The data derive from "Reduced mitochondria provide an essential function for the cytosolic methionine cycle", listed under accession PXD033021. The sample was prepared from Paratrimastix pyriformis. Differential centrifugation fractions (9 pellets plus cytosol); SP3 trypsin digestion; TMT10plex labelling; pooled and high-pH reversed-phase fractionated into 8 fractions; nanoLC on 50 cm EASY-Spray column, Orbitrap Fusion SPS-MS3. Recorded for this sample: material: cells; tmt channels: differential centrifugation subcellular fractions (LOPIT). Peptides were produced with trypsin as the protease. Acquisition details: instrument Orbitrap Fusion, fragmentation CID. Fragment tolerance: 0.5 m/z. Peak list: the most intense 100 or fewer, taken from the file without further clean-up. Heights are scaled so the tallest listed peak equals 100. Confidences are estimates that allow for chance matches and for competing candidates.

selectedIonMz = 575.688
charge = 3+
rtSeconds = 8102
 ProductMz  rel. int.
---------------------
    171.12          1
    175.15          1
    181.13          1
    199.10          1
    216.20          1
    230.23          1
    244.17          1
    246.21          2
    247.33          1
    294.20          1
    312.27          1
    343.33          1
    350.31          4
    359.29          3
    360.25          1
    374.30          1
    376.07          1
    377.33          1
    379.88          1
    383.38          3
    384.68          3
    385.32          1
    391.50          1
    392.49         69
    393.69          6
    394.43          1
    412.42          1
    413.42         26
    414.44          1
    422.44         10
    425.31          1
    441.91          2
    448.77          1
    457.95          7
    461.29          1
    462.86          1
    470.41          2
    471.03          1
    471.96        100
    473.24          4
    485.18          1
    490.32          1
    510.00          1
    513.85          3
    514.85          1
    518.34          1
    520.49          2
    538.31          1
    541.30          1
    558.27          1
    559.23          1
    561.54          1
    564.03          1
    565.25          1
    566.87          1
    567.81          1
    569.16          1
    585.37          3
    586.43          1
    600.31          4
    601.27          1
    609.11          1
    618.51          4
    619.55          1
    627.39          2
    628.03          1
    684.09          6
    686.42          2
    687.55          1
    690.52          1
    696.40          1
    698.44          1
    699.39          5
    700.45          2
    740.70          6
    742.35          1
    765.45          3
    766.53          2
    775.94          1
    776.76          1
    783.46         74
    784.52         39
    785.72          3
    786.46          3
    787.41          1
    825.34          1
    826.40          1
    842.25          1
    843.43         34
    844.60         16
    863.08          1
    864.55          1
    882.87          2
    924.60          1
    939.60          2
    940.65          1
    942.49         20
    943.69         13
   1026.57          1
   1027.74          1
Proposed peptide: [TMT6plex]-GALNTPRQ[Deamidated]APLK[TMT6plex] (confidence 25%); else [TMT6plex]-GALNTPRQAPLK[TMT6plex] with an M+1 precursor (confidence 10%)
The 1 Da shift has two readings: isotope or deamidation.
Peak identities for the leading candidate:
- y1-NH3, 359.29
- y1-NH3 iso1, 360.25
- b6-H2O 2+, 383.38
- b6 2+, 392.49
- y6 2+, 471.96
- b4, 585.37
- b5, 686.42
- b5 iso1, 687.55
- b6-H2O, 765.45
- b6-H2O iso1, 766.53
- b6, 783.46
- b6 iso1, 784.52
- y5, 786.46
- y5 iso1, 787.41
- y6, 942.49
- y6 iso1, 943.69